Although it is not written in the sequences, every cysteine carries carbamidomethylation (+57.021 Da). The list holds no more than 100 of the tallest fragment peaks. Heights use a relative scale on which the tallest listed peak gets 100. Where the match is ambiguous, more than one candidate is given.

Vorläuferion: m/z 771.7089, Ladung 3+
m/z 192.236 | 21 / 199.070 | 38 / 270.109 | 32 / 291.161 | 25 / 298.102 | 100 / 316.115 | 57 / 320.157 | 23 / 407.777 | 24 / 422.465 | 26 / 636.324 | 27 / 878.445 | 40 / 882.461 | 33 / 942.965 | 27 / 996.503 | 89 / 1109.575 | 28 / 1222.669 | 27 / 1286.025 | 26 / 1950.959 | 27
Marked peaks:
y3 291.16
y6 636.32
y8 882.46
y9 996.50
y10 1109.58
y11 1222.67
y16 2+ 878.45
y17 2+ 942.97
b3 316.12
b3-H2O 298.10
Peptide candidates:
#1 [Acetyl]-GSELETAMETLINVFHAHSGK - highly likely, 90%
Mods: acetylation on the N-terminus; Matched intensity: 68%; Bond coverage: 9 of 20; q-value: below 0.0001; Source protein: Protein S100-A1 (S100A1, P23297); Precursor neutral mass: 2312.105 Da

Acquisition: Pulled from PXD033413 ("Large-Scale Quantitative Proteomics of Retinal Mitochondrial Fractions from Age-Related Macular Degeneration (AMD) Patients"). Biological source: Homo sapiens. Sample details: material: retinal pigment epithelium, organelle-enriched fraction; clinical group: early AMD (Minnesota Grading System stage 2). Peptides were produced with trypsin as the protease. The instrument in this experiment was Orbitrap Fusion Lumos.